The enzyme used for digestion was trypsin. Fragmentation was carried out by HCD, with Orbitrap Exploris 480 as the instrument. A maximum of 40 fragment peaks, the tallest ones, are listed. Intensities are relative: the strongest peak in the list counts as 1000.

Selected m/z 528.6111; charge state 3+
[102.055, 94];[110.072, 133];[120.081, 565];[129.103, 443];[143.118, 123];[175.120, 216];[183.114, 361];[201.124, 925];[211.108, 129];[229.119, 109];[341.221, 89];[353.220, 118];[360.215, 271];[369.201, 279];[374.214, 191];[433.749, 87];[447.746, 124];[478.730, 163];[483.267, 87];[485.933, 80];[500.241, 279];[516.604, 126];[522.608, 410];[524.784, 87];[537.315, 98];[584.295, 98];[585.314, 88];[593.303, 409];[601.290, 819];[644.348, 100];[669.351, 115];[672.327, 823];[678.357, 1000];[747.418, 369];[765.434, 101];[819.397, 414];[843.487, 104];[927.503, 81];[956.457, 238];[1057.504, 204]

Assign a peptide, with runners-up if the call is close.
EVGIKTHFATMGHR
Match confidence: almost certain

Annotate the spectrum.
102.055: a1
110.072: immonium H
120.081: immonium F
175.120: y1
201.124: a2
211.108: b2-H2O
229.119: b2
369.201: y3
374.214: b7-H2O++
447.746: b8-H2O++
478.730: y8++
483.267: b9-H2O++
500.241: y4
522.608: precursor-H2O+++
584.295: y10-H2O++
593.303: y10++
601.290: y5
669.351: y12-H2O++
672.327: y6
678.357: y12++
747.418: b7-H2O
765.434: b7
819.397: y7
956.457: y8
1057.504: y9

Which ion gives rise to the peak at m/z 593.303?
What appears at m/z 593.303 is y10++, namely the last 10 residues (KTHFATMGHR), charge 2+.

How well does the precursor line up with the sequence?
The m/z calculates to 528.6086, so the error is +4.8 ppm.